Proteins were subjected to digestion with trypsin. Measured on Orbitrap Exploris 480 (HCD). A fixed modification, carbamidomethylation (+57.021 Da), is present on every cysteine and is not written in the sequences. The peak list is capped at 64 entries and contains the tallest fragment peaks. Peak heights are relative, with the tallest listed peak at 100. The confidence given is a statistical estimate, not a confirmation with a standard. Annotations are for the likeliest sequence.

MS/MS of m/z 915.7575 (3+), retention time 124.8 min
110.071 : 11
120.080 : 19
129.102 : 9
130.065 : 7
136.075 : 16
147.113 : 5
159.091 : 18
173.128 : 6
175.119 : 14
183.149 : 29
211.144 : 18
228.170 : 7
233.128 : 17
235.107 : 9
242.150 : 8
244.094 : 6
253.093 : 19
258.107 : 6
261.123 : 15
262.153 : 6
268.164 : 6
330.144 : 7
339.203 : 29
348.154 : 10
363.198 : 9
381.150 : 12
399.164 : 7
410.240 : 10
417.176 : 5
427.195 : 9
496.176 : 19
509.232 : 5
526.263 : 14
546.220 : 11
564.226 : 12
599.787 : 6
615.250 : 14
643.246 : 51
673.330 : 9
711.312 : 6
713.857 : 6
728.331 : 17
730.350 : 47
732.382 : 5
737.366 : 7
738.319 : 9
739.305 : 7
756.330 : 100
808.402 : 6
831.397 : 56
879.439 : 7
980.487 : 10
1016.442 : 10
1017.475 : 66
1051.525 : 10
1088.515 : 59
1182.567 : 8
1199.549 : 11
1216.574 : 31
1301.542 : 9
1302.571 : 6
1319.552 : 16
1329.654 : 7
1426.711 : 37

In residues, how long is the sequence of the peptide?
Its length is 23 residues.

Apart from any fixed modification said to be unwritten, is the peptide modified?
The answer is no.

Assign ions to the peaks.
y1+ +R 175.119, y2+ +S 262.153, y3+ +T 363.198, y4+ +Y 526.263, y5+ +F 673.330, y6+ +G 730.350, y7+ +T 831.397, y8+ +W 1017.475, y9+ +A 1088.515, y10+ +Q 1216.574, y11+ +L 1329.654, y12+ +P 1426.711, y12++ 713.857, b2+ +DH 253.093, b3+ +Q 381.150, b4+ +D 496.176, b5+ +F 643.246, b6+ +L 756.330, b7++ +P 427.195, b8+ +Y 1016.442, b11+ +SSE 1319.552, y4-NH3+ 509.232, y10-NH3+ 1199.549, y10-H2O++ 599.787, b6-H2O+ 738.319, b6-NH3+ 739.305, b11-H2O+ 1301.542, a5+ 615.250, a6+ 728.331, int(LP-CO) 183.149, int(LP) 211.144, int(PY-CO) 233.128, int(LQ) 242.150, int(QD) 244.094, int(PY) 261.123, int(PYS-H2O) 330.144, int(PLQ) 339.203, int(PYS) 348.154, int(PLQA) 410.240, int(PYSSE) 564.226, imm H 110.071, imm F 120.080, imm Y 136.075, imm W 159.091

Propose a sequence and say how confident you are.
DHQDFLPYSSEPLQAWTGFYTSR (confidence 99%)

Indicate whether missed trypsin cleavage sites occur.
No site was missed.